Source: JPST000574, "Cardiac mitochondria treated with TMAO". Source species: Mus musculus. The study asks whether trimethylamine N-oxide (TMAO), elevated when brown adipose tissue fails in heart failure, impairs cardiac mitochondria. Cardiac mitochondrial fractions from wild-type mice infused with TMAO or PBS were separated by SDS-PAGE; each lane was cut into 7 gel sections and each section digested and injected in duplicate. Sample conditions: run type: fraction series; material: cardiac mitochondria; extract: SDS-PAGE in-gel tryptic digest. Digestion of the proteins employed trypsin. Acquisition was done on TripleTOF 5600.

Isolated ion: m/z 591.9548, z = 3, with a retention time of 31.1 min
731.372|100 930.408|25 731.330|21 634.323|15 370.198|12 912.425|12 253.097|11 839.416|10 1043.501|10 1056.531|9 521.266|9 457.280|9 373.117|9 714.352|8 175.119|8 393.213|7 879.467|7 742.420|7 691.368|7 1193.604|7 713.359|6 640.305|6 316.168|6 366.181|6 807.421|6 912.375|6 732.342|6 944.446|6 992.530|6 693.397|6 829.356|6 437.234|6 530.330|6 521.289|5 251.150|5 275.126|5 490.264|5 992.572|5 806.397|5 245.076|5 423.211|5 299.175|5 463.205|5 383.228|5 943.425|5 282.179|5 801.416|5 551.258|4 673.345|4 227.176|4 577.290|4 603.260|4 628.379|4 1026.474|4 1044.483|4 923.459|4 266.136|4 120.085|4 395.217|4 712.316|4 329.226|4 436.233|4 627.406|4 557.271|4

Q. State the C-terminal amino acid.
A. That is arginine (R).

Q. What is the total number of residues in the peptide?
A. A total of 15 residues.

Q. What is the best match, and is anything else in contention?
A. WLHDYNTLPGSSIDR, probability 99%

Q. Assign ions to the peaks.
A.
y7	731.372
b7	930.408
y6	634.323
b8	1043.501
y10-H2O(2+)	521.266
y7-NH3	714.352
y1	175.119
y7-H2O	713.359
y7(2+)	366.181
b6	829.356
b3	437.234
internal-LH	251.150
y4	490.264
y5	577.290
b8-NH3	1026.474

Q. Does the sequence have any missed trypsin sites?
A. Zero.

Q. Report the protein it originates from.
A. ATP synthase subunit s, mitochondrial (Dmac2l, Q9CRA7), residues 70 to 84.

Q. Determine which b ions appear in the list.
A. b3, b6, b7 and b8.

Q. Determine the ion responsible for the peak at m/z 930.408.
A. mz=930.408; ion=b7; description=the first 7 residues (WLHDYNT), charge 1+